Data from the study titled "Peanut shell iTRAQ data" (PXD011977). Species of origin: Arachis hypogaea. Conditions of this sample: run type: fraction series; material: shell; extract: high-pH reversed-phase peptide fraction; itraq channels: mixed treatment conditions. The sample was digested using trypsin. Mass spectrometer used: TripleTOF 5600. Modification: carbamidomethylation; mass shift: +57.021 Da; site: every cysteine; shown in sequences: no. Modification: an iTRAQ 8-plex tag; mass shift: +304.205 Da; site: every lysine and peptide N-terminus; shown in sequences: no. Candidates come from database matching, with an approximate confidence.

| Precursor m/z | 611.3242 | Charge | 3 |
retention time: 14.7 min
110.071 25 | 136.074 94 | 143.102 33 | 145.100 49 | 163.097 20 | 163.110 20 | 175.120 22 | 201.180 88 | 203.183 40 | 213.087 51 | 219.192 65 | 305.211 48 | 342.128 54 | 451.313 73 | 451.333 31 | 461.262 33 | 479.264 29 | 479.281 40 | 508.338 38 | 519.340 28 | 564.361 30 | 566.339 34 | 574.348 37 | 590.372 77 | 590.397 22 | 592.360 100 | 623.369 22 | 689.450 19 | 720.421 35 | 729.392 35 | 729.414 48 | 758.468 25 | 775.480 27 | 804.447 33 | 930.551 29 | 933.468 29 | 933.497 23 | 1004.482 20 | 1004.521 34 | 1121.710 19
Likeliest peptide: SSLPDEAVYDK
Conf.: secure, 99%
Alternatives: -
Modified residues: only the fixed ones; Calculated mass: 1830.9825 Da; Precursor error: -17.3 ppm; Cleavages seen: 8 of 10; Stretches of unproven order: S1-S2, P4-D5
Peak labels:
110.071 25 "unassigned" | 136.074 94 "immonium Y" | 143.102 33 "unassigned" | 145.100 49 "unassigned" | 163.097 20 "unassigned" | 163.110 20 "unassigned" | 175.120 22 "unassigned" | 201.180 88 "unassigned" | 203.183 40 "unassigned" | 213.087 51 "unassigned" | 219.192 65 "unassigned" | 305.211 48 "tag ion" | 342.128 54 "internal PDE" | 451.313 73 "y1" | 451.333 31 "unassigned" | 461.262 33 "b2-H2O" | 479.264 29 "unassigned" | 479.281 40 "b2" | 508.338 38 "unassigned" | 519.340 28 "unassigned" | 564.361 30 "a3" | 566.339 34 "y2" | 574.348 37 "b3-H2O" | 590.372 77 "unassigned" | 590.397 22 "unassigned" | 592.360 100 "b3" | 623.369 22 "unassigned" | 689.450 19 "unassigned" | 720.421 35 "unassigned" | 729.392 35 "unassigned" | 729.414 48 "y3" | 758.468 25 "unassigned" | 775.480 27 "unassigned" | 804.447 33 "b5" | 930.551 29 "unassigned" | 933.468 29 "unassigned" | 933.497 23 "b6" | 1004.482 20 "unassigned" | 1004.521 34 "b7" | 1121.710 19 "unassigned"